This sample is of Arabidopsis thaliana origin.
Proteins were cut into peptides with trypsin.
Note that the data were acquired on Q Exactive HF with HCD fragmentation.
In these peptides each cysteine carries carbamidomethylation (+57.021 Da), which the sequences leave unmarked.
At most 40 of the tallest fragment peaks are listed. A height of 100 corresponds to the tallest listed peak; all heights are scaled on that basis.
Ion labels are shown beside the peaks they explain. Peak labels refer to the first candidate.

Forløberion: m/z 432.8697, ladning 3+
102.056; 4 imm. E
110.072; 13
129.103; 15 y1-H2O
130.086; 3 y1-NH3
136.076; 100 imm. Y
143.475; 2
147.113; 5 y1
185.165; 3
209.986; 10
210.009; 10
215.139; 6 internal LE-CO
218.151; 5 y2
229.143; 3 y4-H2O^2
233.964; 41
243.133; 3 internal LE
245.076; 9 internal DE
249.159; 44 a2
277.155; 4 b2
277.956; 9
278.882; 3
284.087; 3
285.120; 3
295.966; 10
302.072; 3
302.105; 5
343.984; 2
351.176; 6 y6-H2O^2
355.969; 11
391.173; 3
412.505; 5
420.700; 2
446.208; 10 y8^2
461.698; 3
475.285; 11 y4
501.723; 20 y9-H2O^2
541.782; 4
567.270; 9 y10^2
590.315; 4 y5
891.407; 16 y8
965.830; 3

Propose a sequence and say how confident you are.
#1 YLEGDEDEKAK	confident

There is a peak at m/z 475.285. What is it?
m/z 475.285 corresponds to y4, i.e. the last 4 residues (EKAK), charge 1+.

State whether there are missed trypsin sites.
After K9; 1 in total.